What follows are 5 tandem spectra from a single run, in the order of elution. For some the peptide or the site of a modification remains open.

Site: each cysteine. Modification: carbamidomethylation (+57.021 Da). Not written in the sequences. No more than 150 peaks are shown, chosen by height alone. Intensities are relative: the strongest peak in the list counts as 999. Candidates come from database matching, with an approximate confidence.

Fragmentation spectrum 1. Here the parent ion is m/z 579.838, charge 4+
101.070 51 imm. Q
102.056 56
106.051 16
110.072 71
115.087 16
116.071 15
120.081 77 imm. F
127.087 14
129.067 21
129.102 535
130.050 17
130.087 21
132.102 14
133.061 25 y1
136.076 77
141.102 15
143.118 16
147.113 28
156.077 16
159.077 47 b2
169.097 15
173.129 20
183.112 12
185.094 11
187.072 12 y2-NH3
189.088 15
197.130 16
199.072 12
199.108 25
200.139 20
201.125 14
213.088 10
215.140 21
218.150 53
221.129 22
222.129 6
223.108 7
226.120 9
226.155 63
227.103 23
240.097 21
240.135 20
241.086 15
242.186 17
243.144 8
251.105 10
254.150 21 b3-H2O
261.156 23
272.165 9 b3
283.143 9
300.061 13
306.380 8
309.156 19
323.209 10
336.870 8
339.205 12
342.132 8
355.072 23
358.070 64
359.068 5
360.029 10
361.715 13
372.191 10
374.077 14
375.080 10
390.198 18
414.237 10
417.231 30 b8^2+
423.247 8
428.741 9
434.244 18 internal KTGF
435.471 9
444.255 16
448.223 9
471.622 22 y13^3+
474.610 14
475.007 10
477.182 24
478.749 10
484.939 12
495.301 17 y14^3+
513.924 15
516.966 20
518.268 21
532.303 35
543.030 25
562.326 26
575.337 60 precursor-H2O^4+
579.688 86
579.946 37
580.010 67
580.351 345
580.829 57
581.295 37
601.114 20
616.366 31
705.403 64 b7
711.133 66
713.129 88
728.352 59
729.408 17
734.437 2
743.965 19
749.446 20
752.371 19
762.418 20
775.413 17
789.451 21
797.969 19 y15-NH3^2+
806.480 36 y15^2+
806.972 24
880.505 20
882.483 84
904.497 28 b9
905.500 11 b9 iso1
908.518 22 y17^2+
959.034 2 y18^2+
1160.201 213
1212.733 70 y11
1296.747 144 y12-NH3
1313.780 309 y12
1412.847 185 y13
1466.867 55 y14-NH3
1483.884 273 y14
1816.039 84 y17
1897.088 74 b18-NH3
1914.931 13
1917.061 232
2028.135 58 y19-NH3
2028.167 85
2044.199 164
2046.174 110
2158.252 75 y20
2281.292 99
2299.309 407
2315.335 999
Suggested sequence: ASIKTGFQAVTGKRAQLRAKAN - 0.90
Mods: none
Bonds covered: 10 of 21
Neutral mass: 2315.323 Da

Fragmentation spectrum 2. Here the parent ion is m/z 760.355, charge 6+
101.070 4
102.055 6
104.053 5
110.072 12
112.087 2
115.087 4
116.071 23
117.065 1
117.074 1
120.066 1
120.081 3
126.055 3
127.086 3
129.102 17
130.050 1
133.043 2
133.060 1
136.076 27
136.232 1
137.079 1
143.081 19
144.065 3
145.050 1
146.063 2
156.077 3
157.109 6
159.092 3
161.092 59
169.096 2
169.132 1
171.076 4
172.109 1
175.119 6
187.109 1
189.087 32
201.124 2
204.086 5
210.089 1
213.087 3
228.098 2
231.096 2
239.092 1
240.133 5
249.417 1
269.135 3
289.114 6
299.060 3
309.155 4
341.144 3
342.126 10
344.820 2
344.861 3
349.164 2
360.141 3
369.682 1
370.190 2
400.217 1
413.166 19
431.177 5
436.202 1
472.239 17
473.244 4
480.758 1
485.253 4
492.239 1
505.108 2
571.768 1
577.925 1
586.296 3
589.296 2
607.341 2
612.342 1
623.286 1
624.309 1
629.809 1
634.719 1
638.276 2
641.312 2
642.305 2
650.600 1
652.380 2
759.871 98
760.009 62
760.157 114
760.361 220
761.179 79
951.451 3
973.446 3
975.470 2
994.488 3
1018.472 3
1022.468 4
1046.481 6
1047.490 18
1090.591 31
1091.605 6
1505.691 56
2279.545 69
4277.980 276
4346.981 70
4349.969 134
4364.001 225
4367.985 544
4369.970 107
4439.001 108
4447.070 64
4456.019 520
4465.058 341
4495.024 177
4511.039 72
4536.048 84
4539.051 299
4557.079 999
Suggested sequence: unknown
Neutral mass: 4556.086 Da

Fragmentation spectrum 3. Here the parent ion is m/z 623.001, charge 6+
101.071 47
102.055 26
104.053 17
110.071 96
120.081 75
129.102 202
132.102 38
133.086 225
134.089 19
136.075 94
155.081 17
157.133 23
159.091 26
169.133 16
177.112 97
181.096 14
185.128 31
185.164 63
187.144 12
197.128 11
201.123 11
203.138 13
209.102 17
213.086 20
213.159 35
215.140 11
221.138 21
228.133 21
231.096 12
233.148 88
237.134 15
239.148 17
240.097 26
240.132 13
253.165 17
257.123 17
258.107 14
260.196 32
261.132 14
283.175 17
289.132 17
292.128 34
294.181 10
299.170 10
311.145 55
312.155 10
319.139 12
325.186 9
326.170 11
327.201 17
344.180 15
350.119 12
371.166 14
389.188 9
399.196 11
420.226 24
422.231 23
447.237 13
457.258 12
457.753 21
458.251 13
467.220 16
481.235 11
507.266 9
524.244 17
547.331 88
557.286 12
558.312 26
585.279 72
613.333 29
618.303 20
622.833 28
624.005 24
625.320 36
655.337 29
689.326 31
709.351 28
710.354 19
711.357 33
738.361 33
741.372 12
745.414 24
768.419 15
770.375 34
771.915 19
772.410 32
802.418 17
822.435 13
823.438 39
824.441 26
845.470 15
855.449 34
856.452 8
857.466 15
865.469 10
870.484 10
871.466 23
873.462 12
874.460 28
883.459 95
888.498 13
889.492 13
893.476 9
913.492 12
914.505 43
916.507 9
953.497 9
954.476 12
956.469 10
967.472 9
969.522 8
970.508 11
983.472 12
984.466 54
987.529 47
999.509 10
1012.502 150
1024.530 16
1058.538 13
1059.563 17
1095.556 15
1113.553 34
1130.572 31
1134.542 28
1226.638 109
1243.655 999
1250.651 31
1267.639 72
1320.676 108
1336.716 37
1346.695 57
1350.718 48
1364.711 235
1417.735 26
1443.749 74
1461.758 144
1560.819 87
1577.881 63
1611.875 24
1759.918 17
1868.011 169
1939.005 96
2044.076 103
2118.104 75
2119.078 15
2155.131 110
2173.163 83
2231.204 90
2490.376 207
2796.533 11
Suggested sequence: none found
Neutral mass: 3731.962 Da

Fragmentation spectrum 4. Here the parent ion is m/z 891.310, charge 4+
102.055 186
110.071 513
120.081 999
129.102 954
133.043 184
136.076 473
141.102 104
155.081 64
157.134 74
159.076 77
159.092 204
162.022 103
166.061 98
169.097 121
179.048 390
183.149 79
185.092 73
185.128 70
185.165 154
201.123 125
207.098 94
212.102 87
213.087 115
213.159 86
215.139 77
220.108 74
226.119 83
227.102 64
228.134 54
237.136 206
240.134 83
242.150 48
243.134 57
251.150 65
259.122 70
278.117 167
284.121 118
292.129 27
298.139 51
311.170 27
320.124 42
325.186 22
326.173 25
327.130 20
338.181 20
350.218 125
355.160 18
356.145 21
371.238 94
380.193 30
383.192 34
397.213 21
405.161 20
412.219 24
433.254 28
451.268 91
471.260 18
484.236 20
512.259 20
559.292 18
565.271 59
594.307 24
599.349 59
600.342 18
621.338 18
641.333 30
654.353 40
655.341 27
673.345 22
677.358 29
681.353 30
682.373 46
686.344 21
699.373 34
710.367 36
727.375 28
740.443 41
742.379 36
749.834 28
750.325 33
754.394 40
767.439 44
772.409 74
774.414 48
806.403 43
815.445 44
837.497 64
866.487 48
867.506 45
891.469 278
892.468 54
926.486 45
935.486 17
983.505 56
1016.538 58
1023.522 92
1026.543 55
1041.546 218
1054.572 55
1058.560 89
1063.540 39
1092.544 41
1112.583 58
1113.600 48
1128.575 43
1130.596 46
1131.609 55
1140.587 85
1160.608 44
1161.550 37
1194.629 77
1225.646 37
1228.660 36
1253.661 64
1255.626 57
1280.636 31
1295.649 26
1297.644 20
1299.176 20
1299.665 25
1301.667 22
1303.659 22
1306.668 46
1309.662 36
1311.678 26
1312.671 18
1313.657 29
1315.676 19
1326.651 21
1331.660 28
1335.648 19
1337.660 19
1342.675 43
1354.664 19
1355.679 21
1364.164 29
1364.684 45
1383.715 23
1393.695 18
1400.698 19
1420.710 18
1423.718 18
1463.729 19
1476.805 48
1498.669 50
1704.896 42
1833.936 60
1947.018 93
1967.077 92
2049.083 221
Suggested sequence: unassigned
Neutral mass: 3561.211 Da

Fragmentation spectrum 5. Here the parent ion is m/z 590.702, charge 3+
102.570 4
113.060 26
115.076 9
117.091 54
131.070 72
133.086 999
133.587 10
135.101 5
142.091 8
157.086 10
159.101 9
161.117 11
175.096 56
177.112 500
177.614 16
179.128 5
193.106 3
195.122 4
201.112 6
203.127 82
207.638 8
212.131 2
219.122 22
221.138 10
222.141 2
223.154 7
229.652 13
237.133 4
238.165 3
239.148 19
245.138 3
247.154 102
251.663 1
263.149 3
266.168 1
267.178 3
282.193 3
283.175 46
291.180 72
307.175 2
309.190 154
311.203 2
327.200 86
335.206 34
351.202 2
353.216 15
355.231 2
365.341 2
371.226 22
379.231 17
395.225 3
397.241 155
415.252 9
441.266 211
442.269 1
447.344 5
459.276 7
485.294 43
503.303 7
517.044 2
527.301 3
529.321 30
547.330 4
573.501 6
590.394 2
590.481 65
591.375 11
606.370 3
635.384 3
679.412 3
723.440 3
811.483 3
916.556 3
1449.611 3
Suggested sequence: no reliable match
Neutral mass: 1769.084 Da

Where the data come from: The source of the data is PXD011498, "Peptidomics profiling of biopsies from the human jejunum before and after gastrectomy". Origin (species): Homo sapiens. The study asks whether the peptide hormone content of the human jejunum changes after total gastrectomy, which could explain the raised plasma GLP-1 and PYY seen after surgery. Jejunal biopsies taken at surgery were compared with endoscopic biopsies from the same site after surgery, using intact-peptide LC-MS/MS. The samples were not digested with a protease. Tandem mass spectra were obtained on Q Exactive.